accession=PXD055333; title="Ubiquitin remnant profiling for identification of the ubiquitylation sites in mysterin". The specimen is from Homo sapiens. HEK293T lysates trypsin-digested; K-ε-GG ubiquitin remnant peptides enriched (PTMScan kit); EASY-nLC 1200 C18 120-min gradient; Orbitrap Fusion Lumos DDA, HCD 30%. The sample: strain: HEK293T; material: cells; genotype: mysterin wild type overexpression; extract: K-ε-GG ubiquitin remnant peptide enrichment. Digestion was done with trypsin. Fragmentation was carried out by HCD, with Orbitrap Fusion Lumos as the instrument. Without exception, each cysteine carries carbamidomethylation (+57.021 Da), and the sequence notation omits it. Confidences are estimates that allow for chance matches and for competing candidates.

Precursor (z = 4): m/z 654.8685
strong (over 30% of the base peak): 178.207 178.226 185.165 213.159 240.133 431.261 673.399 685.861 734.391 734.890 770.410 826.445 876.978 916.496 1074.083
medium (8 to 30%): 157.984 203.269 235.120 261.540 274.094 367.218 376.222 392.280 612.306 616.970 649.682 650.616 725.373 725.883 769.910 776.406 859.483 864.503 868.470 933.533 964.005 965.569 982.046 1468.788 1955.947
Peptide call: LVEKPSPLTLAPHDFANIK(+114.04)ANVK
Match probability: 65%
Alternatives: LVEKPSPLTLAPHDFANIKANVK(+114.04) (35%)
Too few site-determining ions to place the modification firmly.
Annotation under the best match: y4 = 431.261 | y5 = 673.399 | y11^2 = 685.861 | y12^2 = 734.391 | y13^2 = 769.910 | y14^2 = 826.445 | y15^2 = 876.978 | y16^2 = 933.533 | y17^2 = 982.046 | y19^2 = 1074.083 | b2 = 213.159 | b7^2 = 376.222 | b9 = 965.569 | y12-H2O^2 = 725.373 | y12-NH3^2 = 725.883 | y15-NH3^2 = 868.470 | b7-H2O^2 = 367.218 | b18-NH3^2 = 964.005 | a2 = 185.165 | p-NH3^4 = 650.616 | int(PH) = 235.120 | y12^2+i = 734.890